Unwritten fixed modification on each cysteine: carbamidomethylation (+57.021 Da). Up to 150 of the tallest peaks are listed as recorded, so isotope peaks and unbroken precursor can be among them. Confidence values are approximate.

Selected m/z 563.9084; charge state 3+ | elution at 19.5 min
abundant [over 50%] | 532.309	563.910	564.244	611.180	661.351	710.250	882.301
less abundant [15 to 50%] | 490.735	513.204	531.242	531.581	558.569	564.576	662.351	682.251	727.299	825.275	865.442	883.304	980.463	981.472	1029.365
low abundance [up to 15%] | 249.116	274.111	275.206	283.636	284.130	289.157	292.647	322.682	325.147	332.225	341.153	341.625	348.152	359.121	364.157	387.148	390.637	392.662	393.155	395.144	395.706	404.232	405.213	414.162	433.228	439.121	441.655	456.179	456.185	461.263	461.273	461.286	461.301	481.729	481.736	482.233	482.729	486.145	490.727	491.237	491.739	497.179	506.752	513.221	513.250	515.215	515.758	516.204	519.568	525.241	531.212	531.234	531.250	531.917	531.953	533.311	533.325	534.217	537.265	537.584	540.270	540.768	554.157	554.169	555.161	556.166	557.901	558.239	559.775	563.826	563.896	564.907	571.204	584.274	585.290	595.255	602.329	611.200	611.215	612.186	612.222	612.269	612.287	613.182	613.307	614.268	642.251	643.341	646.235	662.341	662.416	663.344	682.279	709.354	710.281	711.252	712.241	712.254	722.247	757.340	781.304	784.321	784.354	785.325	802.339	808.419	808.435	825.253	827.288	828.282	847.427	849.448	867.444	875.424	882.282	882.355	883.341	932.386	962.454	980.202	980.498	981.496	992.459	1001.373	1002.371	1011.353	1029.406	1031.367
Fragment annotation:
- 661.35: y6
- 563.91: precursor^3+
- 564.24: precursor^3+ isotope
- 710.25: b6
- 532.31: y5
- 611.18: b5
- 882.30: b8
- 865.44: y8
- 825.28: b7
- 513.20: b5-H3PO4
- 980.46: y9
- 564.58: precursor^3+ 2nd isotope
- 981.47: y9 isotope
- 1029.37: b9
- 883.30: b8 isotope
- 490.74: y9^2+
- 727.30: b7-H3PO4
- 558.57: precursor-NH3^3+ isotope
- 662.35: y6 isotope
- 682.25: a6
- 784.32: b8-H3PO4
- 711.25: b6 isotope
- 558.24: precursor-NH3^3+
- 540.27: y10^2+
- 461.27: y4
- 785.33: b8-H3PO4 isotope
- 612.27: b6-H3PO4
- 643.34: y6-H2O
- 533.31: y5 isotope
- 557.90: precursor-H2O^3+
- 332.23: y3
- 962.45: y9-H2O
- 433.23: y8^2+
- 491.24: y9^2+ isotope
- 341.15: b3-H3PO4
- 554.16: b4
- 808.42: y7
- 1011.35: b9-H2O
- 540.77: y10^2+ isotope
- 564.91: precursor^3+ 3rd isotope
- 712.25: b6 2nd isotope
- 1001.37: a9
- 441.66: b8^2+
- 364.16: b7-H3PO4^2+
- 481.74: y9-H2O^2+
- 555.16: b4 isotope
- 392.66: b8-H3PO4^2+
- 847.43: y8-H2O
- 559.78: y11-H2O^2+
- 531.25: precursor-H3PO4^3+
- 395.71: y7-H2O^2+
- 1002.37: a9 isotope
- 348.15: internal FEA
- 456.18: b4-H3PO4
- 275.21: y2
- 439.12: internal S[+79.9663]DGV
- 612.19: b5 isotope
- 387.15: internal DGVD
Top hit: RDS[+79.9663]DGVDGFEAEGKK [99%]
Calculated mass: 1688.7043 Da
Share of listed intensity explained: 68%
Backbone bonds with an ion: 10 of 14
Protein match: Zinc finger RNA-binding protein (ZFR, Q96KR1)
Protein positions: 1052-1066
Measured neutral mass: 1688.703 Da
Residues the ladder does not order: R1-D4

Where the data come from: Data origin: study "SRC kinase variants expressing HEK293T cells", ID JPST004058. Biological source: Homo sapiens. Experimental condition: strain: HEK293T; material: cell lysate; extract: TiO2 phosphopeptide enrichment. The digestion used trypsin.